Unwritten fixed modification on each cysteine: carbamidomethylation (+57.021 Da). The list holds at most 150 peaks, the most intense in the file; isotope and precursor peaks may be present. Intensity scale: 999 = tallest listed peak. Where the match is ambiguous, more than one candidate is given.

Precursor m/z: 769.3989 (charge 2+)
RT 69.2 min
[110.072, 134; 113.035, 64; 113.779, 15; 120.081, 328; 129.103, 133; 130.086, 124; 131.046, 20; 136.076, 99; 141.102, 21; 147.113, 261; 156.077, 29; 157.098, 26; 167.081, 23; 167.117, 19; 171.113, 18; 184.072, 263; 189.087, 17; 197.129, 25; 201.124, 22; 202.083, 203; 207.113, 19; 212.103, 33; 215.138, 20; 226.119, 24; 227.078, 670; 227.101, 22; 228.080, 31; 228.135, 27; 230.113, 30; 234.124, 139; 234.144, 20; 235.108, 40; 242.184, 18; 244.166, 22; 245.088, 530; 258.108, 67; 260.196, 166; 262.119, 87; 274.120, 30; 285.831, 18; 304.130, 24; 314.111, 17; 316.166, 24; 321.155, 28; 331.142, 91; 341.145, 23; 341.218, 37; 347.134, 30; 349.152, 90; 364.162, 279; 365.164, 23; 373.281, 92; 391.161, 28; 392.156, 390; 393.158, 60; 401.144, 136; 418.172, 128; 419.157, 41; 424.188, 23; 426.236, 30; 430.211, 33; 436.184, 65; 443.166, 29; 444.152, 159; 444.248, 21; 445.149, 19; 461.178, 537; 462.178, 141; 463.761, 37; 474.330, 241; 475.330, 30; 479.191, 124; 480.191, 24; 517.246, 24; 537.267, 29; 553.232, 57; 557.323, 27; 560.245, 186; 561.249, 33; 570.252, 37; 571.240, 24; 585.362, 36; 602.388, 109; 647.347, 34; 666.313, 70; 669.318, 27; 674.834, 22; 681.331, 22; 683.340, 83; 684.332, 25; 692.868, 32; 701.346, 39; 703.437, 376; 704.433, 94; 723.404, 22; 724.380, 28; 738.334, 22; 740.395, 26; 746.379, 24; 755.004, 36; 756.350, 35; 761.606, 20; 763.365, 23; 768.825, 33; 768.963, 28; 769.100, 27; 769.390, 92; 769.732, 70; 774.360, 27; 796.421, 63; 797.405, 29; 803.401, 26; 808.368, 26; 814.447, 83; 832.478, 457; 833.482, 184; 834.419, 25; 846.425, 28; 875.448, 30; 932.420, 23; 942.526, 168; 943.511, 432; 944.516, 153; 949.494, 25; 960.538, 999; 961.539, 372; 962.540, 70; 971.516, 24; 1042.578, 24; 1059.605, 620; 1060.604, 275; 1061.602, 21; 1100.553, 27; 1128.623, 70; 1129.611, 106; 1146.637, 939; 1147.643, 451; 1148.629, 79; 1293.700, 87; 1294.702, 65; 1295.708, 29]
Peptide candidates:
1. (+43.01)-SNFSVQETQTLLK: very strong
Formula: C66H108N18O24
Theoretical neutral mass: 1536.7784 Da
Precursor error: +3.2 ppm
Bonds covered: 12 of 12
Organism: Homo sapiens
Measured neutral mass: 1536.783 Da
Order taken from the database: none
Matched peaks:
147.11,y1
260.20,y2
373.28,y3
474.33,y4
602.39,y5
703.44,y6
832.48,y7
960.54,y8
1059.61,y9
1146.64,y10
1293.70,y11
131.05,b1
245.09,b2
392.16,b3
479.19,b4
129.10,y1-18
130.09,y1-17
242.18,y2-18
585.36,y5-17
942.53,y8-18
943.51,y8-17
1042.58,y9-17
1128.62,y10-18
1129.61,y10-17
227.08,b2-18
461.18,b4-18
560.25,b5-18
364.16,a3
197.13,int(TL-18)
207.11,int(FS-28)
212.10,int(TQ-18)
215.14,int(TL)
228.14,int(VQ)
230.11,int(TQ)
234.12,int(NF-28)
235.11,int(FS)
258.11,int(QE)
262.12,int(NF)
331.14,int(NFS-18)
349.15,int(NFS)
444.25,int(TQTL)
120.08,imm. F
228.08,b2-18+i
365.16,a3+i
393.16,b3+i
462.18,b4-18+i
475.33,y4+i
480.19,b4+i
561.25,b5-18+i
833.48,y7+i
944.52,y8-17+i
961.54,y8+i
962.54,y8+2i
1060.60,y9+i
1061.60,y9+2i
1147.64,y10+i
1294.70,y11+i
1295.71,y11+2i

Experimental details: Sample source (organism): Homo sapiens. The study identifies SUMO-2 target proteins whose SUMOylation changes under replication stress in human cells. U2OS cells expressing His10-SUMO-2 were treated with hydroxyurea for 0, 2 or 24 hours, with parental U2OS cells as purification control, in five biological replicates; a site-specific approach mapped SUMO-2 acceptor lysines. Conditions of this sample: strain: U2OS; treatment: hydroxyurea; time: 2 h; extract: His10-SUMO-2 conjugate purification (denaturing). Enzymatic digestion was performed using trypsin. The experiment used HCD for fragmentation.